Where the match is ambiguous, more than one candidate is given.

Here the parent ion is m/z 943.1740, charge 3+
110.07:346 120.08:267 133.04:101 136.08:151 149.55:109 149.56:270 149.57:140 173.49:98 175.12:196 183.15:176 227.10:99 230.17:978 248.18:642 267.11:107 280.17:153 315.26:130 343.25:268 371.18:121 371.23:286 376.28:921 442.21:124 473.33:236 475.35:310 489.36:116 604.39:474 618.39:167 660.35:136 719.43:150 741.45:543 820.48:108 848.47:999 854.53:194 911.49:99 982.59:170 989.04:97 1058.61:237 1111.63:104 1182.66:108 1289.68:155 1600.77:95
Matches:
  [TMT6plex]-LFQTEPLC[Carbamidomethyl]AIQDAEGAIHEVK[TMT6plex] (near certain)
Precursor mass error: +0.4 ppm
Explained intensity: 73%
Precursor neutral mass: 2826.500 Da
Residues whose order the peaks leave open: F2-Q3, P6-L7, C8-A9, I10-D12, G15-A16
Annotation: Imm-H = 110.07, Imm-F = 120.08, Imm-C(cam) = 133.04, int EP = 227.10, whole tag = 230.17, int HE = 267.11, a1 = 315.26, b1 = 343.25, int PLC[Carbamidomethyl] = 371.18, y4²⁺ = 371.23, y1 = 376.28, int PLC[Carbamidomethyl]A = 442.21, y2 = 475.35, y3 = 604.39, b3 = 618.39, b4 = 719.43, y4 = 741.45, a5 = 820.48, b5 = 848.47, y5 = 854.53, y7 = 982.59, b7 = 1058.61, y8 = 1111.63, y9 = 1182.66, b9 = 1289.68

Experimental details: The sample originates from Sus scrofa domesticus. The study asks how low cumulative doses of doxorubicin affect the myocardium of pigs with pre-existing left ventricular pressure overload from aortic banding. Sixteen pigs were split into control, doxorubicin, banding and banding plus doxorubicin groups, and the heart tissue was analysed by TMT10plex quantitative proteomics, with groups mixed within each multiplex run. Sample conditions: strain: Large White; material: myocardial tissue. Digestion protease: trypsin. MS/MS on Orbitrap Fusion, fragmentation by HCD.